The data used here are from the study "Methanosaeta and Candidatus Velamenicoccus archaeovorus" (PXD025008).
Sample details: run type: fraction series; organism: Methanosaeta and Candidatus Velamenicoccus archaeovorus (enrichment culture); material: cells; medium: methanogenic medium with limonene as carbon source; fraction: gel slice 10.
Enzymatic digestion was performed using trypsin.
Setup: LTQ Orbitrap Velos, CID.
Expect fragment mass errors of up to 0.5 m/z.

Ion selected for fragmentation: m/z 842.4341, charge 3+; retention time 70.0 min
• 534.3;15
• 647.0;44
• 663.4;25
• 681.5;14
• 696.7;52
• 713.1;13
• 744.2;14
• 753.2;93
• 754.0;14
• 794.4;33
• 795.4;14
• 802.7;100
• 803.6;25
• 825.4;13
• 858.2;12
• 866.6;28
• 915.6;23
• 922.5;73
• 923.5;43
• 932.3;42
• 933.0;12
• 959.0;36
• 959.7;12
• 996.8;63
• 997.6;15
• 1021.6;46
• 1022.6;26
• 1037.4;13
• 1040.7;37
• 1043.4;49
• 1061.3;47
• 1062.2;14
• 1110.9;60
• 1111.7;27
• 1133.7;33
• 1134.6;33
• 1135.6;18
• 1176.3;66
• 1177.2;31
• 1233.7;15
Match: SRPVAAVGPEEQAVLVQMEEVMR 99%
Mods: none
Chemical formula: C107H181N31O35S2
Theoretical neutral mass: 2524.2778 Da
Intensity explained: 75%
Bonds covered: 12 of 22
Measured neutral mass: 2524.280 Da
Peaks accounted for: {"y4": 534.3, "b13^2+": 647.0, "y5": 663.4, "b7": 681.5, "b14^2+": 696.7, "b15-H2O^2+": 744.2, "b15^2+": 753.2, "y6": 794.4, "y6 iso1": 795.4, "b16^2+": 802.7, "b17^2+": 866.6, "y7": 922.5, "y7 iso1": 923.5, "b18^2+": 932.3, "b19^2+": 996.8, "y8": 1021.6, "y8 iso1": 1022.6, "y19^2+": 1043.4, "b20^2+": 1061.3, "b21^2+": 1110.9, "y9": 1134.6, "y9 iso1": 1135.6, "b22^2+": 1176.3, "y10": 1233.7}